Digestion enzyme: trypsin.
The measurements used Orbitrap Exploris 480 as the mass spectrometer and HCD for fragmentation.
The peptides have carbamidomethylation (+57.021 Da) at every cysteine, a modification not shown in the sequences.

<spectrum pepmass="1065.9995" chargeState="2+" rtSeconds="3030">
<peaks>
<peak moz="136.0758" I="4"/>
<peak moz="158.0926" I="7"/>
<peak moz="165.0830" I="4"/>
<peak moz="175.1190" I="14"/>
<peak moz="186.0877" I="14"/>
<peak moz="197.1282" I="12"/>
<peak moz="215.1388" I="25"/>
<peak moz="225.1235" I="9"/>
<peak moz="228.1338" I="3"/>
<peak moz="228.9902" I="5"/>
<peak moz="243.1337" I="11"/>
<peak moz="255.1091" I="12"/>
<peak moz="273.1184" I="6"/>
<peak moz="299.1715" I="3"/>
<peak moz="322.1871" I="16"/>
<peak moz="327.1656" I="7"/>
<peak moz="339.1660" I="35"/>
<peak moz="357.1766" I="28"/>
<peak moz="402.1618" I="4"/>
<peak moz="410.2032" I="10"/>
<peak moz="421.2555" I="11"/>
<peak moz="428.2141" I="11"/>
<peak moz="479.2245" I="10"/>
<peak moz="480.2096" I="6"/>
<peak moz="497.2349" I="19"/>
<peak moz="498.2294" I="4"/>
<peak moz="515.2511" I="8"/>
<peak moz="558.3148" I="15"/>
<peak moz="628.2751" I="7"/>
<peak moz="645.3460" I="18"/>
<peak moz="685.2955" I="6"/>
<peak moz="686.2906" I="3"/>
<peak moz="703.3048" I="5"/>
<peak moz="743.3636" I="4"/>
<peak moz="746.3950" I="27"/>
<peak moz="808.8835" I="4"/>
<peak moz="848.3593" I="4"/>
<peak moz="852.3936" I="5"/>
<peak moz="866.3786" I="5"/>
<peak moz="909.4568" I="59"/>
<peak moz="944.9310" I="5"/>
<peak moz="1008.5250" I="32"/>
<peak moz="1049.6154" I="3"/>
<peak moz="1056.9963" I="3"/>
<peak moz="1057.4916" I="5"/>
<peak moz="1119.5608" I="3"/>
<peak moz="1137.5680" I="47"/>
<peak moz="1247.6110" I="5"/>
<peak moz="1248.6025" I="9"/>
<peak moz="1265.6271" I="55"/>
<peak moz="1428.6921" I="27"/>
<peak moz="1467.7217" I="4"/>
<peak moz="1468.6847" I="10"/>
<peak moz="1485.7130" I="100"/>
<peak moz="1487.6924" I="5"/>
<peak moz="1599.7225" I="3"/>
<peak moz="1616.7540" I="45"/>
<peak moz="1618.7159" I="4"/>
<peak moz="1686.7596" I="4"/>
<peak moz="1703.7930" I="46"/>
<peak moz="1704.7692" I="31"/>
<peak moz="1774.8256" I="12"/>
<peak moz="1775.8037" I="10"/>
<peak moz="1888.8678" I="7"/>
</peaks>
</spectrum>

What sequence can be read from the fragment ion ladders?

Precursor record: m/z 1065.9995 | charge 2+ | neutral mass 2129.984 Da.

y series | from C-terminus | start H2O + H+ (19.018):
y1 175.1190: +156.1012 = R
y2 322.1871: +147.0681 = F
y3 421.2555: +99.0684 = V
y4 558.3148: +137.0593 = H
y5 645.3460: +87.0312 = S
y6 746.3950: +101.0490 = T
y7 909.4568: +163.0618 = Y
y8 1008.5250: +99.0682 = V
y9 1137.5680: +129.0430 = E
y10 1265.6271: +128.0591 = Q
y11 1428.6921: +163.0650 = Y
y12 1485.7130: +57.0209 = G
y13 1616.7540: +131.0410 = M
y14 1703.7930: +87.0390 = S
y15 1774.8256: +71.0326 = A
y16 1888.8678: +114.0422 = N
The gap from the last y ion to the whole peptide (MH+) is 242.12, which corresponds to a gap (could be E + L/I, or K + N, in either order)

Beginning at a proton (1.007), read the b ions from the N-terminus:
b2 243.1337: +242.1264 = a gap (could be E + L/I, or K + N, in either order)
b3 357.1766: +114.0429 = N
b4 428.2141: +71.0375 = A
b5 515.2511: +87.0370 = S
b7 703.3048: +188.0537 = a gap (could be G + M, in either order)
b8 866.3786: +163.0738 = Y

Sequence with mass gaps: (242.1264 Da)NASMGYQEVYTSHVFR.

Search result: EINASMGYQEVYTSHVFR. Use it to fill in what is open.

242.1264 Da is EI, whose residues add up to 242.127.
Peptide mass: 2129.984 Da (calculated).

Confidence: high
Ions assigned:
* 1485.7130 = y12
* 909.4568 = y7
* 1265.6271 = y10
* 1137.5680 = y9
* 1703.7930 = y14
* 1616.7540 = y13
* 339.1660 = b3-H2O
* 1008.5250 = y8
* 357.1766 = b3
* 746.3950 = y6
* 1428.6921 = y11
* 215.1388 = a2
* 497.2349 = b5-H2O
* 645.3460 = y5
* 322.1871 = y2
* 558.3148 = y4
* 186.0877 = internal NA
* 175.1190 = y1
* 1774.8256 = y15
* 255.1091 = internal NAS-H2O
* 428.2141 = b4
* 421.2555 = y3
* 243.1337 = b2
* 410.2032 = b4-H2O
* 1468.6847 = y12-NH3
* 225.1235 = b2-H2O
* 1248.6025 = y10-NH3
* 515.2511 = b5
* 158.0926 = y1-NH3
* 1888.8678 = y16
* 628.2751 = b6-H2O
* 685.2955 = b7-H2O
* 273.1184 = internal NAS
* 944.9310 = y16++
* 703.3048 = b7
* 1057.4916 = precursor-NH3++
* 852.3936 = y14++
* 1247.6110 = y10-H2O
* 866.3786 = b8
* 1686.7596 = y14-NH3
* 808.8835 = y13++
* 136.0758 = Imm-Y
* 848.3593 = b8-H2O
* 743.3636 = y12++
* 228.1338 = internal IN
* 1599.7225 = y13-NH3
* 1119.5608 = y9-H2O
* 1056.9963 = precursor-H2O++
* 299.1715 = internal INA